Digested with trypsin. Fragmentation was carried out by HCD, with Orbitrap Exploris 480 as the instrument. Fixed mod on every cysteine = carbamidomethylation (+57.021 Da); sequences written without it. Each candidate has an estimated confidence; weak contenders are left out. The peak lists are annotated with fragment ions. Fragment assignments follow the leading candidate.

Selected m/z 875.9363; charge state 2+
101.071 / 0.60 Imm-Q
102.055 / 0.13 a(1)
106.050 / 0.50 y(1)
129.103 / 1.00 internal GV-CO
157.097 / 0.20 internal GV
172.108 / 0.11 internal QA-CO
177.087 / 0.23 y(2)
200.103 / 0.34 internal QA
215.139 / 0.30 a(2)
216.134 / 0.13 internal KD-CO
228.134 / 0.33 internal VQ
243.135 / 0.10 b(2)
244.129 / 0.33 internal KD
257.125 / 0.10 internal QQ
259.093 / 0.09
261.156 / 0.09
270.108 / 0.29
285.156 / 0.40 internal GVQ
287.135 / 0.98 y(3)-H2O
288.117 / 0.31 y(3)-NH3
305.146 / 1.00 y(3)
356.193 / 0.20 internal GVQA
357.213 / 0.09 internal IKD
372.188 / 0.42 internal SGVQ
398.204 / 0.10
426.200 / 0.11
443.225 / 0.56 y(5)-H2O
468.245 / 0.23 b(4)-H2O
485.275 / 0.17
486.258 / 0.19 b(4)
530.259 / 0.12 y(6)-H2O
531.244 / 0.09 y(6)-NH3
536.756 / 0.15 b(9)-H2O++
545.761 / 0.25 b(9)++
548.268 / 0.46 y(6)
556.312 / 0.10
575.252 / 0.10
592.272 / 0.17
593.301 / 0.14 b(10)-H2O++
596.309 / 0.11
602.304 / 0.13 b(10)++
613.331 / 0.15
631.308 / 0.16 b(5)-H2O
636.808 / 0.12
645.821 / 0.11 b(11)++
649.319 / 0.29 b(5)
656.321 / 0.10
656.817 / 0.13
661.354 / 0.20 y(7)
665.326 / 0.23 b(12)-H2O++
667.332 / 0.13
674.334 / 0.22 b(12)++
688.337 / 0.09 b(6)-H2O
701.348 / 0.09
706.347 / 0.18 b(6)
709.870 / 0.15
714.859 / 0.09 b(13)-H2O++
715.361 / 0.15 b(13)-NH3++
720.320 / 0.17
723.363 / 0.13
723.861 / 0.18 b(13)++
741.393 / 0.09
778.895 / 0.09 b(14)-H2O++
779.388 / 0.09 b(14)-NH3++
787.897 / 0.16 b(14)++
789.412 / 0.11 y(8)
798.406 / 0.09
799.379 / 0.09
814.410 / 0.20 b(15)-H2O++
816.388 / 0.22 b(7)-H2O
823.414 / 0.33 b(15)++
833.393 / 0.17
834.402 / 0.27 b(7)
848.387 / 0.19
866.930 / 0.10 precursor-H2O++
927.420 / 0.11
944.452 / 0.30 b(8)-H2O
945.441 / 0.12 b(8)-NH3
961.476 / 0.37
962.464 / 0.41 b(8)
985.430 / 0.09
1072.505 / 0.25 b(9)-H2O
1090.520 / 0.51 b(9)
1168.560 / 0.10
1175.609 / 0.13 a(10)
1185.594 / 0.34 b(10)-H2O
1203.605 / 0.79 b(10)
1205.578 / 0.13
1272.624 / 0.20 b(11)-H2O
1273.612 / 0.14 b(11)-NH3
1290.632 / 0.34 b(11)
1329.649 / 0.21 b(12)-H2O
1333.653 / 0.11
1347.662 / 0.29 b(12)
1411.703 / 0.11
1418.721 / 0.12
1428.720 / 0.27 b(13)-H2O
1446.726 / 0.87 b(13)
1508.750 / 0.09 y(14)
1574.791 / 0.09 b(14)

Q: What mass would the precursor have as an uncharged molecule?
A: A neutral mass of 1749.858 Da follows from (m/z − 1.00728) × 2.

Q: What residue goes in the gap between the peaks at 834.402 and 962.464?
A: The separation is 128.062, consistent with glutamine (Q) at residue mass 128.059.

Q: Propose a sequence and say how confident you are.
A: EIKDYGQQQISGVQAS
Estimated probability: 99%

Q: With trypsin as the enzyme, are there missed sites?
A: After K3; 1 in total.

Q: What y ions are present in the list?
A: y1, y2, y3, y6, y7, y8 and y14.

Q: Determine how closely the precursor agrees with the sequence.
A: The theoretical m/z is 875.9339, which gives an error of +2.7 ppm.

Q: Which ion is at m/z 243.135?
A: The peak at m/z 243.135 is the ion b(2), which here means the first 2 residues (EI), charge 1+.